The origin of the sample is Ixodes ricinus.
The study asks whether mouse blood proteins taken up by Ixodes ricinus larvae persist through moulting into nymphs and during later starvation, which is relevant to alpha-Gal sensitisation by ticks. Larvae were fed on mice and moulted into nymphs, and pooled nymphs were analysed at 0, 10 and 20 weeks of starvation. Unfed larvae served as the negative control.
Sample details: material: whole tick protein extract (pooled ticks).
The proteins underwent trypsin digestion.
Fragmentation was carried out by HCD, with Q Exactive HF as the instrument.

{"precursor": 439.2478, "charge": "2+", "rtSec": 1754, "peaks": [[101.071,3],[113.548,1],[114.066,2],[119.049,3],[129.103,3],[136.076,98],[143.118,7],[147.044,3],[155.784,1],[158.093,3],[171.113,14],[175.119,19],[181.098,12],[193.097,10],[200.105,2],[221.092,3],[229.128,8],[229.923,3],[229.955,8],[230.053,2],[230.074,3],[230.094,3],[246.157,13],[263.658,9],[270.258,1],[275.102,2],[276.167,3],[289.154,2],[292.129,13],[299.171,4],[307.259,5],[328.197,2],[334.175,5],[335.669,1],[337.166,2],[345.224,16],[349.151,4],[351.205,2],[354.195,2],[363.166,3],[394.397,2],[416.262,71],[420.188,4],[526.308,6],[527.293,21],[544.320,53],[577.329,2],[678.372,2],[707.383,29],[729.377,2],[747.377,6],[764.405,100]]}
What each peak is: 175.119 y1, 246.157 y2, 345.224 y3, 416.262 y4, 544.320 y5, 707.383 y6, 354.195 y6^2+, 764.405 y7, 171.113 b2, 334.175 b3, 158.093 y1-NH3, 229.128 y2-NH3, 328.197 y3-NH3, 527.293 y5-NH3, 747.377 y7-NH3, 143.118 a2, 193.097 internal GY-CO, 200.105 internal QA, 221.092 internal GY, 292.129 internal YQ, 299.171 internal QAV, 349.151 internal GYQ, 363.166 internal YQA, 420.188 internal GYQA, 101.071 imm. Q, 136.076 imm. Y
Candidates, best first:
1. LGYQAVAR 99%
Calculated monoisotopic mass: 876.4818 Da; Precursor mass error: -0.8 ppm; Explained intensity: 86%; Bond coverage: 7 of 7; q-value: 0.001; Observed mass: 876.481 Da; Order taken from the database: none